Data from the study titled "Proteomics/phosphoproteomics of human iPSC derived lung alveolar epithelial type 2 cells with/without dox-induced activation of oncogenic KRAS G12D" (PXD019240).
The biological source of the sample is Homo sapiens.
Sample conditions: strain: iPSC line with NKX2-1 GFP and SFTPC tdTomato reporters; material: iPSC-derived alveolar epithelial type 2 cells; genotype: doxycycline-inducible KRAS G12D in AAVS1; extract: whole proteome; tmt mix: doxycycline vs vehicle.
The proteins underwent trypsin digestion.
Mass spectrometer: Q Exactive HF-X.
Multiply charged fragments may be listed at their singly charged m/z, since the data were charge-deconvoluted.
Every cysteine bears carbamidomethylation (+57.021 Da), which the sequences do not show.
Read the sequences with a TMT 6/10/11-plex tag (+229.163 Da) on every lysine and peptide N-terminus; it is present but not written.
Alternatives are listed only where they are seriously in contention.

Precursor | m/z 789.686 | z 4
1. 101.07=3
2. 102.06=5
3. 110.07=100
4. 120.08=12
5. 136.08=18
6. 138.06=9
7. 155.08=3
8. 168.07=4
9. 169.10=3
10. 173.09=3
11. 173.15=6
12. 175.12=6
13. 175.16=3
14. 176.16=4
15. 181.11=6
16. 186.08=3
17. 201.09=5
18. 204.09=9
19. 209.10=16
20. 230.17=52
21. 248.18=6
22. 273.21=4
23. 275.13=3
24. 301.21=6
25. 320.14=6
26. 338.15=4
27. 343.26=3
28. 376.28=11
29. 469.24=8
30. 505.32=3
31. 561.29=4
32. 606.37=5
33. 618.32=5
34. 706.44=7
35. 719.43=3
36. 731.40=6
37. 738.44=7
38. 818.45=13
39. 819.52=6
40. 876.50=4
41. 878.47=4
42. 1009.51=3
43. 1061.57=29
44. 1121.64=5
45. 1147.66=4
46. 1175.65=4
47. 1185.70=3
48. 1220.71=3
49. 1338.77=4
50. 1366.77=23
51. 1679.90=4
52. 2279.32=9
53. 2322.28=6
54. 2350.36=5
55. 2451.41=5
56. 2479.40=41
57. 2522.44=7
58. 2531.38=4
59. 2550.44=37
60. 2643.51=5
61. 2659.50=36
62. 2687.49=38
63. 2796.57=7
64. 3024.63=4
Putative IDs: {"AMEGIFMKPSELLKAEAH[+15.9949]HAEL": "leaning", "AMEGIFM[+15.9949]KPSELLKAEAHHAEL": "doubtful"}
Too few site-determining ions to place the modification firmly.
Source protein: Stromal cell-derived factor 2 (SDF2, Q99470) | Organism: Homo sapiens
Ions assigned (top candidate): 102.06 is Imm-E | 110.07 is Imm-H | 120.08 is Imm-F | 230.17 is whole tag | 273.21 is a1 | 301.21 is b1 | 320.14 is internal HAE-H2O | 338.15 is internal HAE | 469.24 is y4 | 561.29 is b3 | 618.32 is b4 | 731.40 is b5 | 878.47 is b6 | 1009.51 is b7 | 1338.77 is a8 | 1366.77 is b8 | 1679.90 is b11 | 2659.50 is a18 | 2687.49 is b18 | 3024.63 is b21